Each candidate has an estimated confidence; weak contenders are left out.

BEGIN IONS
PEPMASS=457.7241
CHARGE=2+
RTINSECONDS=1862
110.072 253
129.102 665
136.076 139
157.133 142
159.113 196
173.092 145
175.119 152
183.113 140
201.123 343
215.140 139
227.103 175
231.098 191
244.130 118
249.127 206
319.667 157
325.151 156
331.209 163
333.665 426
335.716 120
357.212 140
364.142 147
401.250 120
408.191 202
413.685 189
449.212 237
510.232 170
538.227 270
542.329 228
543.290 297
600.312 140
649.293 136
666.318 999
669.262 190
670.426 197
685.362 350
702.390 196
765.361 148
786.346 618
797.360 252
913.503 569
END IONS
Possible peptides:
1) KDIDGHMV - 99%
PTMs: none; Calculated mass: 913.4328 Da; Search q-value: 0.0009; Source protein: Phospholipid hydroperoxide glutathione peroxidase GPX4 (GPX4, P36969); Organism: Homo sapiens
Fragment ions: 110.072 Imm-H, 227.103 b2-NH3, 244.130 b2, 249.127 y2, 325.151 b6-NH3(2+), 333.665 b6(2+), 357.212 b3, 449.212 prec-NH3(2+), 649.293 b6-NH3, 666.318 b6, 786.346 y7, 797.360 b7

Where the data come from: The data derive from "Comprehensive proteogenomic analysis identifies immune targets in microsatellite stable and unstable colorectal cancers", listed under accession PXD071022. This sample is of Homo sapiens origin. Experimental condition: material: primary tumor tissue (colon); clinical group: colorectal adenocarcinoma; extract: HLA class I peptides (W6/32 immunoprecipitation). Digestion: none; peptides measured without protease treatment. Instrument | Orbitrap Ascend.